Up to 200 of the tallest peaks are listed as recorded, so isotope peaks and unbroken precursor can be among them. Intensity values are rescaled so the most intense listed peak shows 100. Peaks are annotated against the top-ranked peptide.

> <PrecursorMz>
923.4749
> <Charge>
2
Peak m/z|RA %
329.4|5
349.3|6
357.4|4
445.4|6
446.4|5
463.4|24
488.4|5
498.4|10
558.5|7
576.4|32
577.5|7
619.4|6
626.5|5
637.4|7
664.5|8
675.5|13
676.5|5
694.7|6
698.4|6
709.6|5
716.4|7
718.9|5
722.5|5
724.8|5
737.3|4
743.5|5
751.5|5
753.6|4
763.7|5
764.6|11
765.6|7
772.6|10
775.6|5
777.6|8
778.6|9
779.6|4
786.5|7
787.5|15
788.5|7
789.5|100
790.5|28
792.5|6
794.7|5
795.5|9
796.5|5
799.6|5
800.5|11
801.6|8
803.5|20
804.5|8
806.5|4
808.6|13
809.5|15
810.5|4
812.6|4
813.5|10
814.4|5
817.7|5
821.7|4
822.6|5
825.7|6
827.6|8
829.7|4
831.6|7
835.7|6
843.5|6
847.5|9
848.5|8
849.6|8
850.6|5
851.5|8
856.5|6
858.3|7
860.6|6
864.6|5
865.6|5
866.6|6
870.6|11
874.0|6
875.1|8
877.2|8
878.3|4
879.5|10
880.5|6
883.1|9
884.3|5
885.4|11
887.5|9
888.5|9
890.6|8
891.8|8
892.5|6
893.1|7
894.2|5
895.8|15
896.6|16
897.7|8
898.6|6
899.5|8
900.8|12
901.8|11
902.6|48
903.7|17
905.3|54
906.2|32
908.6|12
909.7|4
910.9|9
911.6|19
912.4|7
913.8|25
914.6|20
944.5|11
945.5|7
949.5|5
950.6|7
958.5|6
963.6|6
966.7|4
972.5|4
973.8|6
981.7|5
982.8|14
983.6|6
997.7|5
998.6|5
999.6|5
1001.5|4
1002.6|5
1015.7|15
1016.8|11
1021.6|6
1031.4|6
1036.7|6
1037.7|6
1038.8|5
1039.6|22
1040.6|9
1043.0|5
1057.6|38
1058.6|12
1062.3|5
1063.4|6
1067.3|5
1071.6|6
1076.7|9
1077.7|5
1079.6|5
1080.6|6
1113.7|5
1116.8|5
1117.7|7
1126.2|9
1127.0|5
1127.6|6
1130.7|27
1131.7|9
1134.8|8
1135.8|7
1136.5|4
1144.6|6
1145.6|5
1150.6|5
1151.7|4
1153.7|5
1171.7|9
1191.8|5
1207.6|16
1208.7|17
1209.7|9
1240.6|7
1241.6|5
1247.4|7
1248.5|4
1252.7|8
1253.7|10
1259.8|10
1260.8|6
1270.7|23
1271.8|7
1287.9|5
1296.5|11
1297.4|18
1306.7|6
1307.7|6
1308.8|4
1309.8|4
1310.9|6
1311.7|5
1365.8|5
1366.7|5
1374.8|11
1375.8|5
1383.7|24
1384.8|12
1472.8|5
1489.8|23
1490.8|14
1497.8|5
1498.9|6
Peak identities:
789.5 y7
902.6 y8
1057.6 b10
576.4 y5
790.5 y7 M+1
1130.7 y10
1383.7 b13
463.4 y4
1270.7 b12
1489.8 y13
1039.6 b10-H2O
914.6 prec-H2O^2+
903.7 y8 M+1
1015.7 y9
1490.8 y13 M+1
675.5 y6
1058.6 b10 M+1
1384.8 b13 M+1
1374.8 y12
944.5 b9
1016.8 y9 M+1
1253.7 b12-NH3
813.5 b8-H2O
1259.8 y11
1171.7 b11
1040.6 b10-H2O M+1
1131.7 y10 M+1
1252.7 b12-H2O
577.5 y5 M+1
716.4 b7
1271.8 b12 M+1
945.5 b9 M+1
445.4 y4-H2O
698.4 b7-H2O
349.3 y3
1260.8 y11 M+1
814.4 b8-H2O M+1
1366.7 b13-NH3
1375.8 y12 M+1
1497.8 b14
997.7 y9-H2O
1153.7 b11-H2O
1365.8 b13-H2O
1113.7 y10-NH3
676.5 y6 M+1
1472.8 y13-NH3
Peptide: GSLVDDEDLINVLNTTK (99%)
Modifications: none; Calculated monoisotopic mass: 1844.9367 Da; Precursor mass error: -0.8 ppm; Backbone bonds with an ion: 11 of 16; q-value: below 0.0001; Measured neutral mass: 1844.935 Da; Order not fixed by the main ion series: G1-V4, T15-K17

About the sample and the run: Sample organism: Magallana gigas. Enzyme: trypsin. Expect fragment mass errors of up to 0.5 m/z.